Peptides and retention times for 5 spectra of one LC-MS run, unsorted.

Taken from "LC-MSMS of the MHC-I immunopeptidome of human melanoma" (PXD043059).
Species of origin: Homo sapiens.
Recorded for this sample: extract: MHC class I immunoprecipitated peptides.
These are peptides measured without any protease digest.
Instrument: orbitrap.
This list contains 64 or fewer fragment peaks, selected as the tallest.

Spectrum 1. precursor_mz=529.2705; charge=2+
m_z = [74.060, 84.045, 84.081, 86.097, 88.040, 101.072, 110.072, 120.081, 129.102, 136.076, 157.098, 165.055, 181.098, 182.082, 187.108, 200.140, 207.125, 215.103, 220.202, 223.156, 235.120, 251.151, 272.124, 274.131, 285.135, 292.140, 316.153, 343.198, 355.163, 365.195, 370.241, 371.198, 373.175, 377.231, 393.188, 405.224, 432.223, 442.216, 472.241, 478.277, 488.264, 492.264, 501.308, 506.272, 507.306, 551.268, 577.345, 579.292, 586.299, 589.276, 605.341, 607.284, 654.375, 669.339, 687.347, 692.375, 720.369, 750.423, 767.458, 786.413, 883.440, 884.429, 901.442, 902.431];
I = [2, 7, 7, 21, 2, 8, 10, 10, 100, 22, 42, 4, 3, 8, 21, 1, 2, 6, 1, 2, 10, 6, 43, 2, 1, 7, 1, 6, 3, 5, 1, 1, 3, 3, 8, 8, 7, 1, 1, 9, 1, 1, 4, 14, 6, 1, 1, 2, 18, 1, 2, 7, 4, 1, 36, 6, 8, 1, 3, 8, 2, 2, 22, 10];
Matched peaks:
- 182.082: y_1+ +Y
- 432.223: y_3+ +HL
- 586.299: y_5+ +GP
- 687.347: y_6+ +T
- 786.413: y_7+ +V
- 901.442: y_8+ +D
- 157.098: b_2+ +GV
- 272.124: b_3+ +D
- 472.241: b_5+ +VT
- 669.339: y_6-H2O+
- 883.440: y_8-H2O+
- 442.216: y_8-H2O++
- 129.102: a_2+
- 187.108: internal VD-CO
- 207.125: internal PH-CO
- 215.103: internal VD
- 223.156: internal HL-CO
- 235.120: internal PH
- 251.151: internal HL
- 292.140: internal GPH
- 316.153: internal DVT
- 373.175: internal DVTG
- 393.188: internal TGPH
- 405.224: internal GPHL
- 74.060: immonium T
- 86.097: immonium L/I
- 88.040: immonium D
- 110.072: immonium H
- 136.076: immonium Y
Possible peptides:
1. GVDVTGPHLY | high, 99%
RT (min): 63.4

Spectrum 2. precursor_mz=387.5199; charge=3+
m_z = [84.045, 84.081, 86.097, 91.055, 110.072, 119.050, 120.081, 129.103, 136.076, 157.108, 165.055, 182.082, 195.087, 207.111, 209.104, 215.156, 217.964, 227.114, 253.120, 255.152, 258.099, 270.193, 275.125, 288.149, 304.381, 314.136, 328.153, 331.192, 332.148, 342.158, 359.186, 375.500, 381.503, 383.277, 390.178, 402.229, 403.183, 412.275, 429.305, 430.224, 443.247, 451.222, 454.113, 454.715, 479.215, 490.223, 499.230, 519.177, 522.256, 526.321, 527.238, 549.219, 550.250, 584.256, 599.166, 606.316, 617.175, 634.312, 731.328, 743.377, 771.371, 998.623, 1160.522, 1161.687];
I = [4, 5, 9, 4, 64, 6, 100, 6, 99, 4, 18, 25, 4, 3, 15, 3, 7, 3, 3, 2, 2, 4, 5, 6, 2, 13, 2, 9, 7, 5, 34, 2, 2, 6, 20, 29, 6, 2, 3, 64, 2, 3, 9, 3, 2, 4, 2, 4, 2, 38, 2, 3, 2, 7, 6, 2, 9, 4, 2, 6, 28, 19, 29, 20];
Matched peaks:
- 182.082: y_1+ +Y
- 253.120: y_2+ +A
- 390.178: y_3+ +H
- 527.238: y_4+ +H
- 584.256: y_5+ +G
- 731.328: y_6+ +F
- 288.149: b_2+ +RM
- 359.186: b_3+ +A
- 430.224: b_4+ +A
- 634.312: b_6+ +FG
- 771.371: b_7+ +H
- 454.715: b_8++ +H
- 342.158: b_3-NH3+
- 331.192: a_3+
- 402.229: a_4+
- 606.316: a_6+
- 743.377: a_7+
- 195.087: internal GH
- 209.104: internal HA
- 275.125: internal HH
- 332.148: internal GHH
- 403.183: internal GHHA
- 479.215: internal FGHH
- 110.072: immonium H
- 120.081: immonium F
- 136.076: immonium Y
Possible peptides:
1. RMAAFGHHAY | high, 99%
RT (min): 33.2

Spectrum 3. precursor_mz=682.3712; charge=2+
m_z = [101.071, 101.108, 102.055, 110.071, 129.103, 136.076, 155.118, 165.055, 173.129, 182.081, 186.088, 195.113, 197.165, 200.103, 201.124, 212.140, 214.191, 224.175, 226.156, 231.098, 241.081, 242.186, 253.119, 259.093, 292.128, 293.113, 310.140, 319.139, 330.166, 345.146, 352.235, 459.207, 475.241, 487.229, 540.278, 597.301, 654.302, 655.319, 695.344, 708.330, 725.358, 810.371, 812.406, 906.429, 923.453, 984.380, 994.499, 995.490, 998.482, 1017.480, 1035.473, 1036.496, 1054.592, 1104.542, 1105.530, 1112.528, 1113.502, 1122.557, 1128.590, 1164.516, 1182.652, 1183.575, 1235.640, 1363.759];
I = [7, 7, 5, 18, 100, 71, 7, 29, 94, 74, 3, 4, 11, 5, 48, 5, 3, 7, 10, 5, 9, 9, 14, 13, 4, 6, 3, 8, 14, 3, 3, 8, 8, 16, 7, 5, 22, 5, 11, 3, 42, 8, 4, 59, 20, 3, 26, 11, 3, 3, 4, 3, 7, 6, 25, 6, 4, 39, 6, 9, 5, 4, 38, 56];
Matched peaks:
- 182.081: y_1+ +Y
- 310.140: y_2+ +Q
- 695.344: y_6+
- 810.371: y_7+ +D
- 923.453: y_8+ +L
- 994.499: y_9+ +A
- 1122.557: y_10+ +Q
- 1235.640: y_11+ +I
- 242.186: b_2+ +KI
- 1054.592: b_10+
- 1182.652: b_11+ +Q
- 292.128: y_2-H2O+
- 293.113: y_2-NH3+
- 906.429: y_8-NH3+
- 1104.542: y_10-H2O+
- 1105.530: y_10-NH3+
- 224.175: b_2-H2O+
- 352.235: b_3-H2O+
- 101.108: a_1+
- 214.191: a_2+
- 101.071: immonium Q
- 136.076: immonium Y
Possible peptides:
1. KIQALDRGTAQY | high, 99%
RT (min): 43.4

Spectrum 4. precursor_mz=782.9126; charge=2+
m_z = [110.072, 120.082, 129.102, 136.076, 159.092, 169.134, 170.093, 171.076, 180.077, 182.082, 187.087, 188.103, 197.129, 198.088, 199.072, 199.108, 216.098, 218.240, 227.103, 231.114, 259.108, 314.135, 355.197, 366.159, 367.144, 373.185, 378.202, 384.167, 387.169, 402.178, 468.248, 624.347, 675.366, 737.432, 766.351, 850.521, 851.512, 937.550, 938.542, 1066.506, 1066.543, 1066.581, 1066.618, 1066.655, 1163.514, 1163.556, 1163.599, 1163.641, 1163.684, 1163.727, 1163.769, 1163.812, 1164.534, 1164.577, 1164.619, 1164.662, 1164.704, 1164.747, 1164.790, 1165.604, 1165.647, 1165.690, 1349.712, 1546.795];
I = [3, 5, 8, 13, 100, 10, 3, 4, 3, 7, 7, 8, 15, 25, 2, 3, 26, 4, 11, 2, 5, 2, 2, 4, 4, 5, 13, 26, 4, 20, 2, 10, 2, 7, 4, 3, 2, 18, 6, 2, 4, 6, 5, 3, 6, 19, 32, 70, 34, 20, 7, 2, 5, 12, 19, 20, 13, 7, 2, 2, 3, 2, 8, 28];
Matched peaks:
- 182.082: y_1+ +Y
- 468.248: y_4+ +KTG
- 624.347: y_5+ +R
- 737.432: y_6+ +I
- 850.521: y_7+ +L
- 937.550: y_8+ +S
- 1066.581: y_9+ +E
- 1163.641: y_10+ +P
- 1349.712: y_11+ +W
- 675.366: y_11++
- 216.098: b_2+ +QS
- 402.178: b_3+ +W
- 198.088: b_2-H2O+
- 199.072: b_2-NH3+
- 384.167: b_3-H2O+
- 188.103: a_2+
- 199.108: internal PE-CO
- 227.103: internal PE
- 314.135: internal PES
- 136.076: immonium Y
- 159.092: immonium W
Possible peptides:
1. QSWPESLIRKTGY | high, 99%
RT (min): 72.4

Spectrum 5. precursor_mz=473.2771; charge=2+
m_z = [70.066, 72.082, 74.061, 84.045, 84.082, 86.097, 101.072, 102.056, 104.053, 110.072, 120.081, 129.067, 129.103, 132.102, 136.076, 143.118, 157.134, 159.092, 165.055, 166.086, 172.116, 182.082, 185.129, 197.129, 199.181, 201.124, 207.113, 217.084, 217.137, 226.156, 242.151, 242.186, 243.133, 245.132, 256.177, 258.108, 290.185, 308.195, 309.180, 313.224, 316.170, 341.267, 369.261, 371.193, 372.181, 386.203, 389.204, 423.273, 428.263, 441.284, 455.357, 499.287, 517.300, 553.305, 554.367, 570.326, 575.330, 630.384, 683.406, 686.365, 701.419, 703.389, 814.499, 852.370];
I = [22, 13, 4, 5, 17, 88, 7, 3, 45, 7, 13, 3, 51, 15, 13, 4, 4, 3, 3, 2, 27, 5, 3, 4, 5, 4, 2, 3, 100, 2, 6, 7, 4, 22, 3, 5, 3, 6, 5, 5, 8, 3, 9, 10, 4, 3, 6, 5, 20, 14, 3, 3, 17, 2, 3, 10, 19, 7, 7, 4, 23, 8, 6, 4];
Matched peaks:
- 132.102: y_1+ +L
- 389.204: y_3+ +QE
- 517.300: y_4+ +K
- 630.384: y_5+ +L
- 701.419: y_6+ +A
- 814.499: y_7+ +L
- 245.132: b_2+ +ML
- 316.170: b_3+ +A
- 243.133: y_2-H2O+
- 371.193: y_3-H2O+
- 372.181: y_3-NH3+
- 499.287: y_4-H2O+
- 683.406: y_6-H2O+
- 217.137: a_2+
- 157.134: internal LA-CO
- 185.129: internal LA
- 242.186: internal LK
- 258.108: internal QE
- 313.224: internal ALK
- 386.203: internal KQE
- 441.284: internal ALKQ
- 84.045: immonium E-H2O
- 84.082: immonium K-NH3
- 86.097: immonium L/I
- 101.072: immonium Q
- 102.056: immonium E
- 104.053: immonium M
Possible peptides:
1. MLALKQEL | high, 99%
RT (min): 67.3